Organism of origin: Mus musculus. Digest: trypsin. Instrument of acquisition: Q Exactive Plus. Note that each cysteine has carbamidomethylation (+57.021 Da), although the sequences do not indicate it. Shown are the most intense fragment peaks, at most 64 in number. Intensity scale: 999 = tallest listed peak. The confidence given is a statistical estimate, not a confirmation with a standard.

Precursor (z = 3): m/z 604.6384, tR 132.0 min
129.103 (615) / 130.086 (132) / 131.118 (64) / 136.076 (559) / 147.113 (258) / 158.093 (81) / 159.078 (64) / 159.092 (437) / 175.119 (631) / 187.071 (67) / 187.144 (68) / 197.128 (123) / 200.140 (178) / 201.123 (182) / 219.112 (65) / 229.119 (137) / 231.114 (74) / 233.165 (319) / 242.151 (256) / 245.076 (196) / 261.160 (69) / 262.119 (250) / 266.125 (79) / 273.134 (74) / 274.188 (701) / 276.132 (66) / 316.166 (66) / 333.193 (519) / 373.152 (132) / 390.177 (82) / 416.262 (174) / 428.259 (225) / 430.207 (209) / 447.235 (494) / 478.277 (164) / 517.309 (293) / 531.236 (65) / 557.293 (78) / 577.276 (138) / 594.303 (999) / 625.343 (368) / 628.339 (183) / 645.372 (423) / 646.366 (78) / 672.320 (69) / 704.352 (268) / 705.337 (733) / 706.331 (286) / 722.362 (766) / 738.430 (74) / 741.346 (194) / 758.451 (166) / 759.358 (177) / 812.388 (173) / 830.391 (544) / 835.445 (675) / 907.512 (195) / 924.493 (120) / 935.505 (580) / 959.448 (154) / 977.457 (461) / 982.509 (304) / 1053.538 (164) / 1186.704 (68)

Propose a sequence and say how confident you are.
AKLDEN(deam)SAFLQFNWK (near certain)

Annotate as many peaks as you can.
{"129.103": "y1-H2O+", "130.086": "y1-NH3+", "147.113": "y1+", "159.078": "internal-SA", "159.092": "W immonium", "200.140": "b2+", "201.123": "internal-LD-CO", "219.112": "internal-AF", "229.119": "internal-LD", "233.165": "internal-FL-CO", "242.151": "internal-LQ", "245.076": "internal-DE", "261.160": "internal-FL", "262.119": "internal-FN", "276.132": "internal-QF", "316.166": "y2-NH3+", "333.193": "y2+", "390.177": "internal-QFN", "430.207": "y3-NH3+", "447.235": "y3+", "557.293": "b5+", "577.276": "y4-NH3+", "594.303": "y4+", "672.320": "b6+", "705.337": "y5-NH3+", "722.362": "y5+", "741.346": "b7-H2O+", "759.358": "b7+", "830.391": "b8+", "835.445": "y6+", "959.448": "b9-H2O+", "977.457": "b9+", "982.509": "y7+"}

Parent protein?
Spectrin alpha chain, non-erythrocytic 1 (Sptan1, P16546), residues 1970 to 1984.

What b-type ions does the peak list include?
b2, b5, b6, b7, b8 and b9.